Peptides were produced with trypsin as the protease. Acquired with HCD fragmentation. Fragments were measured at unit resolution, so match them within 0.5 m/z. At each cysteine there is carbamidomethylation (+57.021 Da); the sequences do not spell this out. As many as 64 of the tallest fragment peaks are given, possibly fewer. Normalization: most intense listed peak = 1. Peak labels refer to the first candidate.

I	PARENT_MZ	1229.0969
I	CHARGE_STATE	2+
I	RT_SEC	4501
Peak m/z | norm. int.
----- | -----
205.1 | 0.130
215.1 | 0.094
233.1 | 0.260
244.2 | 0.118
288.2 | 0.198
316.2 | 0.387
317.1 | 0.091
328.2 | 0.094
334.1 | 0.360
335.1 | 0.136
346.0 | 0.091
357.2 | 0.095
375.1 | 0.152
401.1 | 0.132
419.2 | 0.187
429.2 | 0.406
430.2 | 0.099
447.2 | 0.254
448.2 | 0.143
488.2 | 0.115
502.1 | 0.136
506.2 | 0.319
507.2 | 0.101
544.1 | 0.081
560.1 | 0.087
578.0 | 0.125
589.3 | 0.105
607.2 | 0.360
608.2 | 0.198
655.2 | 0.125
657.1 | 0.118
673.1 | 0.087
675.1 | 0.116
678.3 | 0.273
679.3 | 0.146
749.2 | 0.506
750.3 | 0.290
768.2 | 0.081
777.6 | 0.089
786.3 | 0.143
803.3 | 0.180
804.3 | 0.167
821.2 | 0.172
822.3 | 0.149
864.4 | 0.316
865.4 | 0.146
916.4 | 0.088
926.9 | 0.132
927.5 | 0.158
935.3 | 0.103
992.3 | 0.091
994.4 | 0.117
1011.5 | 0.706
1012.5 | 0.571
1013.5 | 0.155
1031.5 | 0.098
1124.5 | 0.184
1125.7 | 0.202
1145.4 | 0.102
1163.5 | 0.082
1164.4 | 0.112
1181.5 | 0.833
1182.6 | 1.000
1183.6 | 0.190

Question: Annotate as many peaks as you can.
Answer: y2 (288.2), y3 (419.2), y4 (506.2), y5 (607.2), y6 (678.3), y7 (749.2), y8 (864.4), y9 (1011.5), y10 (1124.5), y11 (1181.5), b2 (233.1), b3 (334.1), b4 (447.2), b7 (821.2), b10 (1163.5), y3-H2O (401.1), y4-H2O (488.2), y5-H2O (589.3), y9-NH3 (994.4), b3-H2O (316.2), b4-H2O (429.2), b5-H2O (560.1), b6-NH3 (675.1), b7-H2O (803.3), b8-H2O (916.4), b9-NH3 (1031.5), b10-H2O (1145.4), a2 (205.1), b4-H2O M+1 (430.2), y4 M+1 (507.2), y6 M+1 (679.3), y7 M+1 (750.3), y8 M+1 (865.4), y9 M+1 (1012.5)

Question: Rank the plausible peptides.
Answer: TMTLMNELNDLGIFDAATSMLR (0.99)

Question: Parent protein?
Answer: Uncharacterized protein YrhD (yrhD, O05396), residues 40 to 61.

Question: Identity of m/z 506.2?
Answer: The peak at m/z 506.2 is y4: the last 4 residues (SMLR), charge 1+.